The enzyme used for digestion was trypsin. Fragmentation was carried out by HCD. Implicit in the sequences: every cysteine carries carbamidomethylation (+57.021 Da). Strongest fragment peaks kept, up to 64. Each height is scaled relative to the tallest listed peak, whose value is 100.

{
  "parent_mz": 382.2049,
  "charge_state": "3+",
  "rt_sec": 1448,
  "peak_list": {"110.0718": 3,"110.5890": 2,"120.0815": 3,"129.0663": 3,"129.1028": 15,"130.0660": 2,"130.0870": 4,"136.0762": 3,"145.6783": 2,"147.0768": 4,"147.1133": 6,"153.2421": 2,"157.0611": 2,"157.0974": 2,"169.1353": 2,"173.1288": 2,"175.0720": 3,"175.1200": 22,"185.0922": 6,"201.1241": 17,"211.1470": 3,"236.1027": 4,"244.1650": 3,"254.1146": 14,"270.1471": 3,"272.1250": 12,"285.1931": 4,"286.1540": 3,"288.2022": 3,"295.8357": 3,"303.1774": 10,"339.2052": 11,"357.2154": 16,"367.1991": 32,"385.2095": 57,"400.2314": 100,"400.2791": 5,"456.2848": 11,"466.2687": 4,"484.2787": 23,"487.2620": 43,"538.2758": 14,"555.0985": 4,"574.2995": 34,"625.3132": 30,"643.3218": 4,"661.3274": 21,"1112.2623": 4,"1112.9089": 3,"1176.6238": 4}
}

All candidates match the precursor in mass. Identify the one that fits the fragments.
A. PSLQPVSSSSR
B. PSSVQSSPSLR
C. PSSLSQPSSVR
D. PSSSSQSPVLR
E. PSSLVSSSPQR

Answer: E

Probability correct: 99%
Annotation:
mz,ion
175.1200,y(1)
303.1774,y(2)
400.2314,y(3)
487.2620,y(4)
574.2995,y(5)
661.3274,y(6)
185.0922,b(2)
272.1250,b(3)
385.2095,b(4)
484.2787,b(5)
286.1540,y(2)-NH3
643.3218,y(6)-H2O
254.1146,b(3)-H2O
367.1991,b(4)-H2O
466.2687,b(5)-H2O
157.0974,a(2)
357.2154,a(4)
456.2848,a(5)
147.0768,int. SS-CO
157.0611,int. SS-H2O
173.1288,int. SL-CO
175.0720,int. SS
201.1241,int. SL